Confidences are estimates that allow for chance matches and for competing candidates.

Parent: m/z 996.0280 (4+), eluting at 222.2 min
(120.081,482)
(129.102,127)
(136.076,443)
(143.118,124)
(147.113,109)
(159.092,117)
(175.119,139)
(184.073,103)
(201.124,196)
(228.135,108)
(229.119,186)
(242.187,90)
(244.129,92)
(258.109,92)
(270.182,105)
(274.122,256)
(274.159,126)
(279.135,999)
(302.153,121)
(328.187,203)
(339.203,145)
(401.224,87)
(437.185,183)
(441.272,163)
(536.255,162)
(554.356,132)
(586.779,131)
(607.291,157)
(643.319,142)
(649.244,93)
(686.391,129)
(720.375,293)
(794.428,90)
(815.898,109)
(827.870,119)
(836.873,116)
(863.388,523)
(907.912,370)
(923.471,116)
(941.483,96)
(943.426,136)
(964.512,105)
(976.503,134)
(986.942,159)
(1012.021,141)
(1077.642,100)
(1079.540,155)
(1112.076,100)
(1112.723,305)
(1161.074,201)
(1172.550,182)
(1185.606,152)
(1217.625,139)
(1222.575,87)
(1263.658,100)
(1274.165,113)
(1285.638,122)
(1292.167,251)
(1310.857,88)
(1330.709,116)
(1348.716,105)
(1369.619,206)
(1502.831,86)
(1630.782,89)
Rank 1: SIGHFATNIC[Carbamidomethyl]AIIGGVFTVAGIFDALLYHSINAFENK
Est. probability: 0.90
Monoisotopic mass: 3980.0295 Da; Error: +13.4 ppm; Bond coverage: 12 of 36; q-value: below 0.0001; Source protein: Endoplasmic reticulum-Golgi intermediate compartment protein 3 (A0A8R2AP00); Position in protein: 341-377; Organism: Bombyx mori; Stretches of unproven order: S1-I2, G3-I9, C10-A11, G15-V16, T18-V19, G21-L27, Y28-N36
Annotated peaks: 120.081 Imm-F | 129.102 y1-H2O | 136.076 Imm-Y | 147.113 y1 | 201.124 b2 | 228.135 internal IGG | 244.129 y2-NH3 | 586.779 b11^2 | 643.319 b12^2 | 923.471 b9-H2O | 941.483 b9 | 976.503 y17^2 | 1012.021 y18^2 | 1112.076 y20^2 | 1172.550 b11 | 1185.606 y21^2 | 1222.575 y10 | 1263.658 y23^2 | 1285.638 b12 | 1292.167 y24^2 | 1348.716 y25^2

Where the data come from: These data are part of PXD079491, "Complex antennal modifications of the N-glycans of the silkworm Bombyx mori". Species of origin: Bombyx mori. The sample: extract: HILIC glycopeptide enrichment, trypsin in-solution digest. The peptides result from digestion with trypsin. Spectra were acquired by HCD fragmentation; the instrument was Q Exactive HF.